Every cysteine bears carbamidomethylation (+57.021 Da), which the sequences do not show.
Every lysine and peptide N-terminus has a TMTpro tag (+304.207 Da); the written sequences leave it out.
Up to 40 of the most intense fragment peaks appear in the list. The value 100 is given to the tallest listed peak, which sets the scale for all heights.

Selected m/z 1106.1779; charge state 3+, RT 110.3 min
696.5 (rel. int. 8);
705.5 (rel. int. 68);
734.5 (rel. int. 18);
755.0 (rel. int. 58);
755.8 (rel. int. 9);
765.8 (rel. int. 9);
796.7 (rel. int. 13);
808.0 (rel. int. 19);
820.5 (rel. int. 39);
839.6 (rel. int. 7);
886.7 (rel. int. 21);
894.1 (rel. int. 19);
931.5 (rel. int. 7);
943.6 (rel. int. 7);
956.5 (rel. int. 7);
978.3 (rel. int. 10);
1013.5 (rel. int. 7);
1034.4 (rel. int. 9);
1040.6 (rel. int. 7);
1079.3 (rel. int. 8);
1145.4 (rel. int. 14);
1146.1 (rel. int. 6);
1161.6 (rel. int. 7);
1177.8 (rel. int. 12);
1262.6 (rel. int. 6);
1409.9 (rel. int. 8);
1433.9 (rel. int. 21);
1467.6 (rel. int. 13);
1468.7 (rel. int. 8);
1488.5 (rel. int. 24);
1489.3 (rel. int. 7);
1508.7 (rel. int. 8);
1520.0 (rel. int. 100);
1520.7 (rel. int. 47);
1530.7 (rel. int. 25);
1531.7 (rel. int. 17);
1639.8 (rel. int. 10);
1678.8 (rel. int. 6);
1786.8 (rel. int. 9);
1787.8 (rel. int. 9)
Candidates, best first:
1) DEDAENLGNFVMFPANGNIDLM(ox)YFPY 0.75
2) DEDAENLGNFVMFP(ox)ANGNIDLMYFPY 0.10
Observed mass: 3315.512 Da
Ions assigned under the best match: 705.5 b10++; 755.0 b11++; 820.5 b12++; 894.1 b13++; 978.3 b15++ or b6; 1262.6 b9; 1508.7 b11; 1520.0 b24++; 1530.7 y13; 1531.7 y13 isotope; 1639.8 b12; 1786.8 b13; 1787.8 b13 isotope

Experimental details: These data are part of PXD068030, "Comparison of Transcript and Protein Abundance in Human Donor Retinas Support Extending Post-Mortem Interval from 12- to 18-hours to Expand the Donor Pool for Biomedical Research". The sample derives from Homo sapiens. Experimental condition: material: retina (macular punch inferior to fovea); mixed in multiplex: post-mortem interval 12 h and 18 h, 7 donors; fraction: high pH fraction 25% acetonitrile. Digestion enzyme: trypsin. Instrument and fragmentation method: Orbitrap Eclipse, CID. Fragment m/z values are accurate only to about 0.5.